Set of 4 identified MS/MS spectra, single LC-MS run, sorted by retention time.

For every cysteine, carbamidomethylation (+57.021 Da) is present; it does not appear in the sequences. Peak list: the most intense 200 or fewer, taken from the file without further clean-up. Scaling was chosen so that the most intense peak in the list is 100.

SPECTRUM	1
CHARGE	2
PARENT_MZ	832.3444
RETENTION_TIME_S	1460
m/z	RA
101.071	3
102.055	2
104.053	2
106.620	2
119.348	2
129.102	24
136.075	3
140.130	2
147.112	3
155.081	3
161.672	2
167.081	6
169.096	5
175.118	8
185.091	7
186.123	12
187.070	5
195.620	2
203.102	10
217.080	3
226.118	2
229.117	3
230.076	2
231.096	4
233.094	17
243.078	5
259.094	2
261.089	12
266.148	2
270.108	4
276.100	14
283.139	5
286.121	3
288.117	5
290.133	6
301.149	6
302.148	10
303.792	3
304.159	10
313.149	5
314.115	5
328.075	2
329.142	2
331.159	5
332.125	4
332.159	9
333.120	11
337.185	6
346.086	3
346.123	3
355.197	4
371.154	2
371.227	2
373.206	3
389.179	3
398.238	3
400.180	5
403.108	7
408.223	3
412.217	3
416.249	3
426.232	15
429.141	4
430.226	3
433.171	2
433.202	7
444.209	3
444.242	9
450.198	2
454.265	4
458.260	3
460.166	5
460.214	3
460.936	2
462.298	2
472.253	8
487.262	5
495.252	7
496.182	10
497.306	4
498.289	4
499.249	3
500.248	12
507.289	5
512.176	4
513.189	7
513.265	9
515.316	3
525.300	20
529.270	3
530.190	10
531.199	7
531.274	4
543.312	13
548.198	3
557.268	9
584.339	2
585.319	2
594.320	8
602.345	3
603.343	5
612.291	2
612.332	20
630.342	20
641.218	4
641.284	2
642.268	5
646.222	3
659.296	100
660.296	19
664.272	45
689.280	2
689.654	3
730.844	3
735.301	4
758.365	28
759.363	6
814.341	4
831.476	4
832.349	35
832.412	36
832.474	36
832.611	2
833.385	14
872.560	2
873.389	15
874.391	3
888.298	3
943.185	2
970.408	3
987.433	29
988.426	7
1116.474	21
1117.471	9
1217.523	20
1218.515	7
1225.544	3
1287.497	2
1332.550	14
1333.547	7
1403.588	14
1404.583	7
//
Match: EMADTENDVPEEER
Match confidence: confident, 99%
Calculated monoisotopic mass: 1662.6679 Da; Protein: Uncharacterized protein LOC116297760 (LOC116297760, A0A6P8I283); Neutral mass: 1662.674 Da
Peak labels:
- 175.118: y1
- 304.159: y2
- 433.202: y3
- 659.296: y5
- 758.365: y6
- 873.389: y7
- 987.433: y8
- 1116.474: y9
- 1217.523: y10
- 1332.550: y11
- 1403.588: y12
- 261.089: b2
- 332.125: b3
- 548.198: b5
- 641.284: y5-H2O
- 642.268: y5-NH3
- 970.408: y8-NH3
- 243.078: b2-H2O
- 314.115: b3-H2O
- 429.141: b4-H2O
- 530.190: b5-H2O
- 888.298: b8-H2O
- 102.055: a1
- 233.094: a2
- 270.108: internal-ADT-H2O
- 288.117: internal-ADT
- 329.142: internal-NDV
- 346.123: internal-DTE
- 460.166: internal-DTEN
- 104.053: Imm-M
- 660.296: y5 iso1
- 759.363: y6 iso1
- 874.391: y7 iso1
- 1117.471: y9 iso1
- 1333.547: y11 iso1
- 1404.583: y12 iso1

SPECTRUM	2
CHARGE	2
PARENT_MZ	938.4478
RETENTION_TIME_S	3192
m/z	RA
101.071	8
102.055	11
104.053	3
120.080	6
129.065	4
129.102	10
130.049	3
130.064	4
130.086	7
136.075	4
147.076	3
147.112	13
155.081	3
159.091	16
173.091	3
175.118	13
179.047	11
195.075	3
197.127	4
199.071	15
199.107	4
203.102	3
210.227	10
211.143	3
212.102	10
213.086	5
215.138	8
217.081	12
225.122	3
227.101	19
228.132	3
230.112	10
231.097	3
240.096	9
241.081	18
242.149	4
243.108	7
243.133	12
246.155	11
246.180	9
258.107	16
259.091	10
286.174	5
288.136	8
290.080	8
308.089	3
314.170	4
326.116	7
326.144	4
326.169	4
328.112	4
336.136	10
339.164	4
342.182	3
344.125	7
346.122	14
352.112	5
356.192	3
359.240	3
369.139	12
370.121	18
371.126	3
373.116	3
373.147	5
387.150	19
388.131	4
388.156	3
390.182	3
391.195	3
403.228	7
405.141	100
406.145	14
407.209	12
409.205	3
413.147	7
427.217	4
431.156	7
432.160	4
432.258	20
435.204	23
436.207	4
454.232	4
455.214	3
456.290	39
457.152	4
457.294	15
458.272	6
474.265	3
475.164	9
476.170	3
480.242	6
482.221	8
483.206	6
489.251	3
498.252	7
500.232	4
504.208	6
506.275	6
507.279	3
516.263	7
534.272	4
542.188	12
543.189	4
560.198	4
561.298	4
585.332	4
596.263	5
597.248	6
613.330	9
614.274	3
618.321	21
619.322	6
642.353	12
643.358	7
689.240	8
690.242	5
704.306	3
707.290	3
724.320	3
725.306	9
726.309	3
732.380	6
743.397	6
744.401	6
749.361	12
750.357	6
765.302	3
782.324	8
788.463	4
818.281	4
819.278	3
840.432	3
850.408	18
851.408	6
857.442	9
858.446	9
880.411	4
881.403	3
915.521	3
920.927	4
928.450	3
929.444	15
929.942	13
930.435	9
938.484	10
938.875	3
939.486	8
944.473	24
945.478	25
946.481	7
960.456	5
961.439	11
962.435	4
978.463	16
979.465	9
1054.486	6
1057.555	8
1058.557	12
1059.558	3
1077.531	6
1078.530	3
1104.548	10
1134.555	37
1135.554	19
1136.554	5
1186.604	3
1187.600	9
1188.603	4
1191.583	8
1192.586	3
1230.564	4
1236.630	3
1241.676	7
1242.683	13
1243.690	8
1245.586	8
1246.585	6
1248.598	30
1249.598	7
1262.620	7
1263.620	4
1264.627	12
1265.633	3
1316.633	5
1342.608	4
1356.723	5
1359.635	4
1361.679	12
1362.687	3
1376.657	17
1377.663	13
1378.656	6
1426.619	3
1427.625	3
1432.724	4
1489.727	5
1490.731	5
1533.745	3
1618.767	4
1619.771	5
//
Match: QEELNQGVQTMGEWVK
Match confidence: confident, 99%
Calculated monoisotopic mass: 1874.8833 Da; Protein: Spectrin beta chain (LOC116290061, A0A6P8HCV3); Neutral mass: 1874.881 Da
Peak labels:
- 147.112: y1
- 246.180: y2
- 432.258: y3
- 561.298: y4
- 618.321: y5
- 749.361: y6
- 850.408: y7
- 978.463: y8
- 1077.531: y9
- 1134.555: y10
- 1262.620: y11
- 1376.657: y12
- 1489.727: y13
- 1618.767: y14
- 258.107: b2
- 387.150: b3
- 500.232: b4
- 614.274: b5
- 129.102: y1-H2O
- 130.086: y1-NH3
- 960.456: y8-H2O
- 961.439: y8-NH3
- 1245.586: y11-NH3
- 1359.635: y12-NH3
- 240.096: b2-H2O
- 241.081: b2-NH3
- 369.139: b3-H2O
- 370.121: b3-NH3
- 482.221: b4-H2O
- 483.206: b4-NH3
- 596.263: b5-H2O
- 597.248: b5-NH3
- 724.320: b6-H2O
- 725.306: b6-NH3
- 782.324: b7-NH3
- 880.411: b8-H2O
- 881.403: b8-NH3
- 1426.619: b13-H2O
- 101.071: a1
- 230.112: a2
- 929.444: parent-H2O^2
- 356.192: internal-LNQ
- 373.147: internal-GEW
- 102.055: Imm-E
- 104.053: Imm-M
- 159.091: Imm-W
- 371.126: b3-NH3 iso1
- 388.156: b3 iso1
- 619.322: y5 iso1
- 726.309: b6-NH3 iso1
- 750.357: y6 iso1
- 851.408: y7 iso1
- 929.942: parent-H2O^2 iso1
- 962.435: y8-NH3 iso1
- 979.465: y8 iso1
- 1078.530: y9 iso1
- 1135.554: y10 iso1
- 1136.554: y10 iso2
- 1246.585: y11-NH3 iso1
- 1263.620: y11 iso1
- 1377.663: y12 iso1
- 1378.656: y12 iso2
- 1427.625: b13-H2O iso1
- 1490.731: y13 iso1
- 1619.771: y14 iso1
Probably co-isolated: EITTALGSGSEVTLDEVR [z=2] - y1 175.118, b2 243.133, y3 403.228, b5 516.263, y6 732.380, y10 1104.548, y11 1191.583, y12 1248.598, y13 1361.679, y14 1432.724

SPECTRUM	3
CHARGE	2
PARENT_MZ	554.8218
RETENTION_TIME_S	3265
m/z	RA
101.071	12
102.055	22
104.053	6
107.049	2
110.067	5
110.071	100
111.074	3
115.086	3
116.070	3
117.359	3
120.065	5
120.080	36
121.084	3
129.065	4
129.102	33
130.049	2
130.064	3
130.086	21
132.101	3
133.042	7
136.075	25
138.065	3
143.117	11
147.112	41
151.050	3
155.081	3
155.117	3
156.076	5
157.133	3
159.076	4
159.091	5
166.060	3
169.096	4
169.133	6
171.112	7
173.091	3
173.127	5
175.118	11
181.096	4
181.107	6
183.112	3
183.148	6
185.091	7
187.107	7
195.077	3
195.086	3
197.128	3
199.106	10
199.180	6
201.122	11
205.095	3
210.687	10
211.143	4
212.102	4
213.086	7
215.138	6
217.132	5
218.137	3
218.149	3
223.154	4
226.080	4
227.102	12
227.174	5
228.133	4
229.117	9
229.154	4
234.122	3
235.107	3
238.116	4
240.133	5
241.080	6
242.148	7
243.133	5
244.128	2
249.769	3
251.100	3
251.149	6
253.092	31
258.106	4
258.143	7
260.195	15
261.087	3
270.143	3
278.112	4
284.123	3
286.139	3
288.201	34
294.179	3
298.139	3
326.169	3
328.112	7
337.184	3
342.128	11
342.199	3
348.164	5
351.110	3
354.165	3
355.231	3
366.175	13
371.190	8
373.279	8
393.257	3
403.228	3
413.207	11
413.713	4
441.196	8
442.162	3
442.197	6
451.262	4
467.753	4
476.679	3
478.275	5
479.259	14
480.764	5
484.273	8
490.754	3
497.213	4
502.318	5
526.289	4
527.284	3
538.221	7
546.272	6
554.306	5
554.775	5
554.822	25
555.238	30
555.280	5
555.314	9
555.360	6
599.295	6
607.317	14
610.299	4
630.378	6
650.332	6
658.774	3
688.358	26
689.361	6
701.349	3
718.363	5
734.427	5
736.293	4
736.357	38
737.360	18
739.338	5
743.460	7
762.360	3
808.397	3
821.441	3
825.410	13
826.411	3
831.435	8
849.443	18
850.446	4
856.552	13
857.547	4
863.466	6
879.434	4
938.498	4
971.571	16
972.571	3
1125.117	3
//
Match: HDLLQELLK
Match confidence: confident, 99%
Calculated monoisotopic mass: 1107.6288 Da; Protein: Caspase-8-like isoform X1 (LOC116304944, A0A6P8IUC4); Neutral mass: 1107.629 Da
Peak labels:
- 147.112: y1
- 260.195: y2
- 373.279: y3
- 502.318: y4
- 630.378: y5
- 743.460: y6
- 856.552: y7
- 971.571: y8
- 253.092: b2
- 366.175: b3
- 479.259: b4
- 240.133: b4^2
- 607.317: b5
- 736.357: b6
- 849.443: b7
- 129.102: y1-H2O
- 130.086: y1-NH3
- 348.164: b3-H2O
- 831.435: b7-H2O
- 451.262: a4
- 821.441: a7
- 554.822: parent^2
- 342.199: internal-DLL
- 355.231: internal-LLQ
- 371.190: internal-LQE
- 484.273: internal-LLQE
- 101.071: Imm-Q
- 102.055: Imm-E
- 110.071: Imm-H
- 111.074: Imm-H iso1
- 737.360: b6 iso1
- 850.446: b7 iso1
- 972.571: y8 iso1

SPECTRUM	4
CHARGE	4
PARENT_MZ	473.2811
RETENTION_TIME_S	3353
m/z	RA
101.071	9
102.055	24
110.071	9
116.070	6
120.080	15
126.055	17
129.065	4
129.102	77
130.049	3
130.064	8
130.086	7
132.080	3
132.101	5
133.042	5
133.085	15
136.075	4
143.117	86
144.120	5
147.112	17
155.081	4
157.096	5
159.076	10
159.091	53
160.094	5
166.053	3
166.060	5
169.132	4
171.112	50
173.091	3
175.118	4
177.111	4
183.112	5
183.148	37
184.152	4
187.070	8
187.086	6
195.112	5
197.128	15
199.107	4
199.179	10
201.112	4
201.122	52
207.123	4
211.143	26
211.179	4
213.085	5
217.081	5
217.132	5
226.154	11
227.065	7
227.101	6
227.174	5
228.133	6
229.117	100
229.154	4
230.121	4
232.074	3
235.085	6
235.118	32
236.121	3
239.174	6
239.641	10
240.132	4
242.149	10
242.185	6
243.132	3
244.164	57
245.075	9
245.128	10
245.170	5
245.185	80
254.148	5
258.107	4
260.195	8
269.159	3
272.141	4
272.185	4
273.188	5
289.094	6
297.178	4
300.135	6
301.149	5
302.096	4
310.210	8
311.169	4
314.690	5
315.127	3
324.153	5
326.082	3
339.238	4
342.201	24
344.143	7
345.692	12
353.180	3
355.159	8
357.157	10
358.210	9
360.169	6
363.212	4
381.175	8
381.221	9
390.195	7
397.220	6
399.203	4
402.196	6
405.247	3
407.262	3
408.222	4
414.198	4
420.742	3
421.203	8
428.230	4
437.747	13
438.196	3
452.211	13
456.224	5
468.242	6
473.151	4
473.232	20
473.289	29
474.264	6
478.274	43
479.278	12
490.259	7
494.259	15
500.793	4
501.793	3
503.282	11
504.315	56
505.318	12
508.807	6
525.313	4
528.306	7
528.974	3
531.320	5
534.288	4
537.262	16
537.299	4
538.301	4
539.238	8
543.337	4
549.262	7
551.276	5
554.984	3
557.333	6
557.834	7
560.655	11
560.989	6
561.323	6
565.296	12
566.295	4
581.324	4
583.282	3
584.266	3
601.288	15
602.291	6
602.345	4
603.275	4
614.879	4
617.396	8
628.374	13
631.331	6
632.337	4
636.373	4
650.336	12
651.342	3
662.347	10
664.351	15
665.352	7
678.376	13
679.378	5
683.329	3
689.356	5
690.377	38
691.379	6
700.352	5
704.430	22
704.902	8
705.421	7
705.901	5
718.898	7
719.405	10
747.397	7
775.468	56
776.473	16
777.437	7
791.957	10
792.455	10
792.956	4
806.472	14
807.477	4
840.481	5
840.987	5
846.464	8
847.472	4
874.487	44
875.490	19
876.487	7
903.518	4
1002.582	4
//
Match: IPPPEQLLKPLWPHPK
Match confidence: confident, 99%
Calculated monoisotopic mass: 1889.0927 Da; Protein: Alanine--glyoxylate aminotransferase (LOC116300507, A0A6P8I9I0); Neutral mass: 1889.095 Da
Peak labels:
- 147.112: y1
- 244.164: y2
- 381.221: y3
- 478.274: y4
- 239.641: y4^2
- 664.351: y5
- 777.437: y6
- 874.487: y7
- 437.747: y7^2
- 1002.582: y8
- 614.879: y10^2
- 791.957: y13^2
- 528.306: y13^3
- 840.481: y14^2
- 560.655: y14^3
- 420.742: y14^4
- 211.143: b2
- 405.247: b4
- 534.288: b5
- 662.347: b6
- 508.807: b9^2
- 557.333: b10^2
- 129.102: y1-H2O
- 130.086: y1-NH3
- 226.154: y2-H2O
- 363.212: y3-H2O
- 183.148: a2
- 324.153: internal-PPE
- 339.238: internal-LKP
- 355.159: internal-PEQ
- 397.220: internal-PLW
- 421.203: internal-PPPE
- 452.211: internal-PPEQ
- 468.242: internal-PEQL
- 525.313: internal-KPLW
- 549.262: internal-PPPEQ
- 565.296: internal-PPEQL
- 581.324: internal-PEQLL
- 631.331: internal-PLWPH
- 678.376: internal-PPEQLL
- 101.071: Imm-Q
- 102.055: Imm-E
- 110.071: Imm-H
- 159.091: Imm-W
- 160.094: Imm-W iso1
- 184.152: a2 iso1
- 245.170: y2 iso1
- 479.278: y4 iso1
- 557.834: b10^2 iso1
- 560.989: y14^3 iso1
- 561.323: y14^3 iso2
- 566.295: internal-PPEQL iso1
- 632.337: internal-PLWPH iso1
- 665.352: y5 iso1
- 679.378: internal-PPEQLL iso1
- 792.455: y13^2 iso1
- 792.956: y13^2 iso2
- 840.987: y14^2 iso1
- 875.490: y7 iso1
- 876.487: y7 iso2

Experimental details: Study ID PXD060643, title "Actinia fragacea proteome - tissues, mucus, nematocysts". Taxonomy: Actinia fragacea. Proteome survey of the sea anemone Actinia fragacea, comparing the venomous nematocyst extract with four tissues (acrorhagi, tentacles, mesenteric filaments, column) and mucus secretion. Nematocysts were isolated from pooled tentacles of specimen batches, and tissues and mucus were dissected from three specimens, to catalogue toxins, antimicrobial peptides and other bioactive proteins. Recorded for this sample: extract: SDT buffer protein extract, trypsin digest. Digestion of the proteins employed trypsin. Instrument used: Q Exactive HF.